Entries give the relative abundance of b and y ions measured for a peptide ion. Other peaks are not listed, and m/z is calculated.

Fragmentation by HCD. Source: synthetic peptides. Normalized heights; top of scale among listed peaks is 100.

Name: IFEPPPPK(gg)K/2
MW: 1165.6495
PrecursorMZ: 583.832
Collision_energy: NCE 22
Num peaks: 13
261.160 38 b2
340.708 10 y5++
389.235 100 y6++
390.202 43 b3
453.756 17 y7++
486.303 1 y3
487.255 3 b4
527.290 4 y8++
583.356 21 y4
680.409 17 y5
777.462 92 y6
906.504 14 y7
1053.573 1 y8

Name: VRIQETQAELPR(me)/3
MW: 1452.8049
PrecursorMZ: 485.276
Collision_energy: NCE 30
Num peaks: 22
143.597 2 y2++
189.135 13 y1
200.139 1 y3++
249.163 5 b4++
256.177 10 b2
286.187 38 y2
313.685 4 b5++
364.208 11 y6++
369.261 5 b3
399.271 40 y3
428.238 3 b7++
463.756 5 b8++
479.254 2 y8++
497.319 35 b4
528.314 57 y4
599.351 100 y5
626.362 54 b5
727.410 50 y6
828.457 4 y7
855.468 19 b7
926.505 5 b8
1055.548 5 b9

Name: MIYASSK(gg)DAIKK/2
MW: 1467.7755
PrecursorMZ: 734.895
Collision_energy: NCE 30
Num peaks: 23
147.113 11 y1
245.132 56 b2
275.208 19 y2
388.292 4 y3
408.195 29 b3
459.329 10 y4
479.232 7 b4
495.783 14 y8++
531.301 15 y9++
566.264 2 b5
574.356 9 y5
612.833 100 y10++
669.375 16 y11++
816.494 9 y6
895.434 1 b7
903.526 23 y7
990.558 70 y8
1010.461 3 b8
1061.595 56 y9
1081.498 3 b9
1194.582 6 b10
1224.658 77 y10
1337.742 4 y11

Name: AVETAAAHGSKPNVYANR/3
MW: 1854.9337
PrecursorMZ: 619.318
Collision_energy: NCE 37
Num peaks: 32
171.113 55 b2
175.119 14 y1
262.135 4 y4++
289.162 4 y2
300.155 8 b3
360.199 12 y3
401.203 3 b4
417.217 8 y7++
472.240 2 b5
481.264 6 y8++
523.262 33 y4
524.780 2 y9++
543.277 2 b6
553.291 19 y10++
614.314 2 b7
621.821 64 y11++
622.331 51 y5
657.339 24 y12++
692.858 23 y13++
728.376 27 y14++
736.374 15 y6
751.373 1 b8
778.900 26 y15++
784.397 2 b16++
833.426 100 y7
843.421 32 y16++
892.956 3 y17++
961.521 14 y8
1048.553 20 y9
1105.575 72 y10
1242.634 17 y11
1313.671 6 y12

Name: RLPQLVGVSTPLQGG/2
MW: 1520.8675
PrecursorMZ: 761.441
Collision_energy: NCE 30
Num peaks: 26
133.061 2 y2
261.119 35 y3
270.192 12 b2
374.203 4 y4
382.742 7 b7++
432.277 15 b8++
471.256 80 y5
475.793 1 b9++
495.304 9 b4
526.317 1 b10++
572.304 10 y6
574.843 2 b11++
608.388 16 b5
631.385 3 b12++
659.336 2 y7
695.414 2 b13++
707.456 51 b6
723.925 7 b14++
764.478 15 b7
815.426 5 y9
863.546 44 b8
914.494 1 y10
950.578 16 b9
1051.626 100 b10
1252.690 2 y13
1261.763 38 b12

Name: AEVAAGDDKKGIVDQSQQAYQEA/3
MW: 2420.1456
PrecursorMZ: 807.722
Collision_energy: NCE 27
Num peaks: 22
201.087 100 b2
219.098 14 y2
300.155 26 b3
347.156 16 y3
371.193 18 b4
442.230 11 b5
499.251 3 b6
685.352 7 b14++
749.381 6 b15++
792.897 6 b16++
856.926 16 b17++
904.445 6 y16++
920.955 28 b18++
956.474 59 b19++
990.469 8 y18++
1025.987 6 y19++
1038.006 35 b20++
1061.506 9 y20++
1102.035 25 b21++
1111.040 9 y21++
1254.669 5 b13
1369.696 8 b14

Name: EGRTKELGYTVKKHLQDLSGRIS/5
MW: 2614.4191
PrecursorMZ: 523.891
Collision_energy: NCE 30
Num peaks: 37
106.050 2 y1
110.071 2 H immonium
260.148 6 y5++
316.690 2 y6++
343.172 2 b3
351.182 5 b6++
407.725 3 b7++
432.257 27 y4
438.233 1 y8++
461.269 2 y12+++
494.775 4 y9++
497.616 1 b13+++
517.767 3 b9++
519.289 100 y5
527.974 2 y14+++
543.302 3 b14+++
563.304 3 y10++
568.291 4 b10++
572.315 6 b5
580.997 6 b15+++
582.328 2 y15+++
601.336 8 y16+++
617.825 1 b11++
623.683 3 b16+++
627.352 5 y11++
632.373 13 y6
639.030 9 y17+++
662.025 17 b17+++
682.044 4 y18+++
691.399 6 y12++
699.720 2 b18+++
701.358 2 b6
740.933 2 y13++
747.400 15 y7
791.457 1 y14++
814.442 1 b7
875.458 2 y8

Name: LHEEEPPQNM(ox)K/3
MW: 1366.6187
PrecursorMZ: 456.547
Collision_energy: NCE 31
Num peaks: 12
147.113 36 y1
251.150 71 b2
317.155 31 y5++
365.681 60 y6++
380.193 40 b3
408.191 35 y3
509.235 39 b4
536.250 25 y4
633.302 95 y5
638.278 100 b5
730.355 20 y6
735.331 15 b6

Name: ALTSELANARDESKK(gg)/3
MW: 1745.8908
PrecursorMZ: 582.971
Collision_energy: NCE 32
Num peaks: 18
185.128 33 b2
261.156 38 y1
286.176 8 b3
389.251 9 y2
474.249 3 y7++
476.283 8 y3
502.251 2 b5
531.270 9 y8++
566.789 31 y9++
605.325 6 y4
623.331 47 y10++
687.852 33 y11++
731.368 62 y12++
781.892 100 y13++
947.490 6 y7
1061.533 9 y8
1132.571 15 y9
1245.655 4 y10